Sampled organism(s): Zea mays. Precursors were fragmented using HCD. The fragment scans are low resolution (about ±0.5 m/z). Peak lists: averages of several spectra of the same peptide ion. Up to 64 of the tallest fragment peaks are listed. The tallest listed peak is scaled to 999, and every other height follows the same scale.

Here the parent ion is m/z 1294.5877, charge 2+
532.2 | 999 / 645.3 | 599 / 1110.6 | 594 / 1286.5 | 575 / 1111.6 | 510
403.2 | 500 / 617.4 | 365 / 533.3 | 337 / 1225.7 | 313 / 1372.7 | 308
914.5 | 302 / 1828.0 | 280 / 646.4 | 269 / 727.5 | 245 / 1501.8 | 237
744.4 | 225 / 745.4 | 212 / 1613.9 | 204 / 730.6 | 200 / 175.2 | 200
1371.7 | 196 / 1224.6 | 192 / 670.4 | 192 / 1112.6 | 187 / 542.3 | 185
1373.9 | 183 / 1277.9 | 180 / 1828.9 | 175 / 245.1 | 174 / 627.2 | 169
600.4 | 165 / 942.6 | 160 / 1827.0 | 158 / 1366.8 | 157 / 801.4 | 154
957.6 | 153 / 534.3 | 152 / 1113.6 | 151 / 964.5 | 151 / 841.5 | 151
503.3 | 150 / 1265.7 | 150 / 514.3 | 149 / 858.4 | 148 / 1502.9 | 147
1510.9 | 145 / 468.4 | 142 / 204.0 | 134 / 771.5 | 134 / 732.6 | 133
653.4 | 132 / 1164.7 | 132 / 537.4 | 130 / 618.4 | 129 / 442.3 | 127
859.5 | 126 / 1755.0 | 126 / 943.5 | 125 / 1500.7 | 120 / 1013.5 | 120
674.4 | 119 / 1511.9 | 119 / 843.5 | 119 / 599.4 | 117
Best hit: C[Carbamidomethyl]SGDEIVGGVLEFN[Deamidated]PATNGQHTER
Estimated probability: 70%
Other possibilities: C[Carbamidomethyl]SGDEIVGGVLEFNPATN[Deamidated]GQHTER (confidence 25%)
Fragment matches (first sequence):
175.2  y1
542.3  y4
670.4  y5
727.5  y6
841.5  y7
942.6  y8
1013.5  y9
1110.6  y10
1225.7  y11
1372.7  y12
1501.8  y13
1828.0  y17
914.5  y17++
653.4  y5-NH3
744.4  b7-NH3
801.4  b8-NH3
858.4  b9-NH3
1286.5  p-NH3++
1111.6  y10 isotope
1373.9  y12 isotope
1502.9  y13 isotope
1828.9  y17 isotope